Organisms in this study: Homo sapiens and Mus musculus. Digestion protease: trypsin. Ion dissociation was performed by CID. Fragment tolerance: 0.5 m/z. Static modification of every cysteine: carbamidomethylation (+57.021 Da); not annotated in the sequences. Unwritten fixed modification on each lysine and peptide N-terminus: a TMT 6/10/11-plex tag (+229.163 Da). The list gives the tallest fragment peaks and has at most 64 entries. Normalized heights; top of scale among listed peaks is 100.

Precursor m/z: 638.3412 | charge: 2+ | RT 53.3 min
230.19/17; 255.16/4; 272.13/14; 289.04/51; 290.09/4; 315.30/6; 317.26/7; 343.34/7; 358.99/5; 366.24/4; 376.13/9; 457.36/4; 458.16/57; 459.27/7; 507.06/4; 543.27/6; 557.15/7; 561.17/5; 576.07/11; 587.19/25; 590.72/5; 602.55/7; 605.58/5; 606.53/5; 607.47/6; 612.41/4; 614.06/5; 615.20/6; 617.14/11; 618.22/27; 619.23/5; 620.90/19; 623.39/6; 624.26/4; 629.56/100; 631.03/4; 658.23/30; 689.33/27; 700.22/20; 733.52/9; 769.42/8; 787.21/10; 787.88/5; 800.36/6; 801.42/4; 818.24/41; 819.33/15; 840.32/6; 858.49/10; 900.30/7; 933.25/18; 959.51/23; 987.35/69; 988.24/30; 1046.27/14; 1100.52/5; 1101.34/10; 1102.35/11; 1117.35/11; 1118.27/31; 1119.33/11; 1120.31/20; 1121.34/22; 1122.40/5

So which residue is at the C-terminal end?
Arginine (R)

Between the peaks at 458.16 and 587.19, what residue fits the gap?
With a residue mass of 129.04, glutamate (E) matches the gap of 129.03.

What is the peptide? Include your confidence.
1. LDELSAENR (prob. 99%)

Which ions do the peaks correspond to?
* 289.04 = y2+
* 458.16 = b2+
* 459.27 = b2+ 13C
* 576.07 = y5+
* 587.19 = b3+
* 629.56 = precursor-H2O++
* 689.33 = y6+
* 700.22 = b4+
* 787.21 = b5+
* 800.36 = y7-H2O+
* 818.24 = y7+
* 819.33 = y7+ 13C
* 840.32 = b6-H2O+
* 933.25 = y8+
* 987.35 = b7+
* 988.24 = b7+ 13C
* 1101.34 = b8+

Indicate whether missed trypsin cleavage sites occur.
Missed cleavages: none.

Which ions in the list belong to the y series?
y2, y5, y6, y7 and y8.

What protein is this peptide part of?
IQ motif and SEC7 domain-containing protein 3 (IQSEC3, Q9UPP2, Homo sapiens), residues 43 to 51 (other genes whose proteins hold it: 1).